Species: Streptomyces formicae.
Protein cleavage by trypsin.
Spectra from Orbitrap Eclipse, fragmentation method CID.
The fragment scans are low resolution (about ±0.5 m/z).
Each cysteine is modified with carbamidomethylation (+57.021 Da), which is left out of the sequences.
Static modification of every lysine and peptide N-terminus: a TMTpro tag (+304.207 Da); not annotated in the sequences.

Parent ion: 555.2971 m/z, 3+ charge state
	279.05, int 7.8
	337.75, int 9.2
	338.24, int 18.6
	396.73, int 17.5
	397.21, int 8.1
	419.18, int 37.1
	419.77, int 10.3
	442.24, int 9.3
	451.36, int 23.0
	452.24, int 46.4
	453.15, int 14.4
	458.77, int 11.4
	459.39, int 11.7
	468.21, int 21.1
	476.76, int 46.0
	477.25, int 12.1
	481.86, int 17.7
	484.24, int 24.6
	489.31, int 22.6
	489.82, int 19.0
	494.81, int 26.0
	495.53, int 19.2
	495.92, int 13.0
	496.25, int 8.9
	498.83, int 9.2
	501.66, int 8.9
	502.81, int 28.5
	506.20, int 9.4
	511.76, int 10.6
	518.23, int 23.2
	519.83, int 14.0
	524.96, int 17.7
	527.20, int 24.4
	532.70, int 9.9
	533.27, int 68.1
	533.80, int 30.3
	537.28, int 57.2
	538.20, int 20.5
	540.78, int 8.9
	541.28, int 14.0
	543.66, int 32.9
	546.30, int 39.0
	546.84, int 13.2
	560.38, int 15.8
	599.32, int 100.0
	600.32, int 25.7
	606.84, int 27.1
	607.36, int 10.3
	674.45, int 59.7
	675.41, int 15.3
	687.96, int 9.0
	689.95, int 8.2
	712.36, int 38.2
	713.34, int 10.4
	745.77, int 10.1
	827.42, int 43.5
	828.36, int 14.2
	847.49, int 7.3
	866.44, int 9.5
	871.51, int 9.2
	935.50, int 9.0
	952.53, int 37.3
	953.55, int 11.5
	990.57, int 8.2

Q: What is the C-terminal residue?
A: Arginine (R)

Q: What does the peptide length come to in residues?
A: The peptide has 11 residues.

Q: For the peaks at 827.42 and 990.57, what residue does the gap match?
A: Measured gap 163.15 versus residue mass 163.06: a match to tyrosine (Y).

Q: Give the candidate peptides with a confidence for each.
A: LAANYDLFNYR
Conf.: confident, 99%

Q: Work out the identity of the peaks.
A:
* 338.24 = y2
* 419.18 = b5++
* 452.24 = y3
* 453.15 = y3 iso1
* 476.76 = b6++
* 489.31 = b2
* 533.27 = b7++
* 560.38 = b3
* 599.32 = y4
* 600.32 = y4 iso1
* 606.84 = b8++
* 674.45 = b4
* 675.41 = b4 iso1
* 712.36 = y5
* 713.34 = y5 iso1
* 827.42 = y6
* 828.36 = y6 iso1
* 952.53 = b6
* 953.55 = b6 iso1
* 990.57 = y7

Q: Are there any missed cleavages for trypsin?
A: The peptide contains none.

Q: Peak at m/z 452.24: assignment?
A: At m/z 452.24: y3, corresponding to the last 3 residues (NYR), charge 1+.

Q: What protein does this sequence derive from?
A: Putative reductase (KY5_0353, A0A291Q0V5), residues 322 to 332.

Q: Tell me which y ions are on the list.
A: y2, y3, y4, y5, y6 and y7.